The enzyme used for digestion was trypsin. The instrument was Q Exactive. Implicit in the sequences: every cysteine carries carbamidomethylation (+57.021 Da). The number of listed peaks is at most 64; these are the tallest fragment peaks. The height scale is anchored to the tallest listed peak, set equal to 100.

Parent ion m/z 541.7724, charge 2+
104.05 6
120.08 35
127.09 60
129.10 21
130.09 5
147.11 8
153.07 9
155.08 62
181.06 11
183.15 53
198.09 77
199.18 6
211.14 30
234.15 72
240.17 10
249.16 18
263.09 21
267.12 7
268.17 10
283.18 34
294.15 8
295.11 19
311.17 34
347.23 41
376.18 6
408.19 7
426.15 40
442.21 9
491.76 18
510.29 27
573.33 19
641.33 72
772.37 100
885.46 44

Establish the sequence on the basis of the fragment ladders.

The precursor is at m/z 541.7724, its charge is 2+, and its neutral mass is 1081.530 Da.

y ladder, starting at 19.018 for water plus a proton, read from the C-terminus:
y1 147.11: +128.09 = K
y2 234.15: +87.04 = S
y3 347.23: +113.08 = L/I
y4 510.29: +163.06 = Y
y5 641.33: +131.04 = M
y6 772.37: +131.04 = M
y7 885.46: +113.09 = L/I
End of the y ladder to MH+: 197.08 = a gap, left open

In the b series, reading runs from the N-terminus and begins at a proton (1.007):
b? 198.09: +197.08 = a gap, left open
b? 311.17: +113.08 = L/I
b? 442.21: +131.04 = M

Sequence with mass gaps: [197.08]LMMYLSK. L = Leu or Ile.

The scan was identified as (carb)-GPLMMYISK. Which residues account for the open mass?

The gap of 197.08 is (carb)-GP, calculated 197.080.
The whole peptide comes to 1081.530 Da, against 1081.530 measured.

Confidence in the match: highly likely, 85%
Matched peaks:
104.05 → imm M
129.10 → y1-H2O
130.09 → y1-NH3
147.11 → y1
183.15 → internal PL-CO
198.09 → b2
211.14 → internal PL
234.15 → y2
263.09 → internal MM
267.12 → internal MY-CO
283.18 → a3
295.11 → internal MY
311.17 → b3
347.23 → y3
408.19 → internal MYI
426.15 → internal MMY
442.21 → b4
491.76 → y8++
510.29 → y4
641.33 → y5
772.37 → y6
885.46 → y7